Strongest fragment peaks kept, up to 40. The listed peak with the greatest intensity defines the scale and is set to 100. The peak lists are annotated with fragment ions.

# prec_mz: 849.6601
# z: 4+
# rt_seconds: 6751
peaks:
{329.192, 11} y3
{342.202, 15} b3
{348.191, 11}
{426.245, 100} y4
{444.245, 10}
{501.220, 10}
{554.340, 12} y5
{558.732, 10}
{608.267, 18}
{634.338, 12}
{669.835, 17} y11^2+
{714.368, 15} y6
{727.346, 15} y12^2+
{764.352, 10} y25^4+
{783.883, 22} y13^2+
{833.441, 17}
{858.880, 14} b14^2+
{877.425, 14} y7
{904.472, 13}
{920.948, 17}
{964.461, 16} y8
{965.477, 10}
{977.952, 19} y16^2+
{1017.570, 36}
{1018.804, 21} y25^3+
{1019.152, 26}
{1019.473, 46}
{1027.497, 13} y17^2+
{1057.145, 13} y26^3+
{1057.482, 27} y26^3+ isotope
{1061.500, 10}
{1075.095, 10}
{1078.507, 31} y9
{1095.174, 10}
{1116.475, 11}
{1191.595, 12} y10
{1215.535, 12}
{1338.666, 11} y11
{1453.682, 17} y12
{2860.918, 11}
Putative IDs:
1. ILDPNDK(me3)SEC(cam)QVDC(cam)LLDFLNSYC(cam)KPPGR - 80%
Precursor neutral mass: 3394.611 Da

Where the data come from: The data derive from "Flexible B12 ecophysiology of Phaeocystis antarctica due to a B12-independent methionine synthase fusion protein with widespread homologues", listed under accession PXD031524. In terms of species, the sample is from Phaeocystis antarctica. The study examines how the Antarctic haptophyte Phaeocystis antarctica responds to a matrix of iron and vitamin B12 conditions, testing whether it requires B12. Cultures were analysed by label-free shotgun proteomics with proteogenomics, which detected a B12-independent methionine synthase fusion protein (MetE-fusion). The enzyme used for digestion was trypsin. Which instrument? Q Exactive.